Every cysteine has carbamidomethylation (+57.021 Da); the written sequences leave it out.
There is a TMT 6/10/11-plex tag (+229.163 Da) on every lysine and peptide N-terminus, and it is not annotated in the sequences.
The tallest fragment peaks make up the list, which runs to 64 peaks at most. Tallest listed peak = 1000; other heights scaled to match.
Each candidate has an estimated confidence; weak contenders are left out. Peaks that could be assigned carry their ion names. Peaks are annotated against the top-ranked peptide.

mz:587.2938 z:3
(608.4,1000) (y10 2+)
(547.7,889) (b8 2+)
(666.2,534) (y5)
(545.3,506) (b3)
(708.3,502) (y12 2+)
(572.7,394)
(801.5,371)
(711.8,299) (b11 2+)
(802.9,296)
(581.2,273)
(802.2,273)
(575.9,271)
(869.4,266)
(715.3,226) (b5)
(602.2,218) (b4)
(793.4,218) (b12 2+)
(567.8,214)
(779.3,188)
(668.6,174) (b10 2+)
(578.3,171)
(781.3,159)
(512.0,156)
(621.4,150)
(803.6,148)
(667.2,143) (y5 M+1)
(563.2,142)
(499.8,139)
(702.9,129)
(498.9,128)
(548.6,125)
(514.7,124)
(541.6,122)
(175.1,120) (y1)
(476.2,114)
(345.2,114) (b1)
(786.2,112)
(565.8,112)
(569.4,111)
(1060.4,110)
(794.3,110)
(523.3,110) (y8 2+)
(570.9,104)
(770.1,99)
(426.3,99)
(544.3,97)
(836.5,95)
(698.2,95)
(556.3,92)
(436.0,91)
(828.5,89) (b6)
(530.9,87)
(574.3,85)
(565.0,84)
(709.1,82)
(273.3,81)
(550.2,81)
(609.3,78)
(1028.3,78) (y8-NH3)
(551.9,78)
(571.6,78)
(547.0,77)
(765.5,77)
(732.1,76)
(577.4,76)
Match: DAEGILEDLQSYR, carrying a sodium ion in place of a proton (+21.982 Da) at an undetermined site
Est. probability: 90%

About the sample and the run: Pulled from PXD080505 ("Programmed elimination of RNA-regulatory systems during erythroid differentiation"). The study's record names Homo sapiens and Mus musculus. Sorted reticulocytes lysed in urea, reduced/alkylated, chloroform-methanol precipitated, Trypsin/LysC digested, TMT labeled, pooled, basic pH reversed-phase fractionated (12 fractions), nanoLC on Accucore C18, Orbitrap Lumos/Ascend with FAIMS in SPS-MS3 mode. Experimental condition: material: sorted blood reticulocytes; method: TMT multiplexed, SPS-MS3 with FAIMS; fraction: BPRP fraction 09. Peptides were generated by digestion with trypsin. The method of fragmentation was CID. Fragment masses are of low resolution, good to about 0.5 m/z.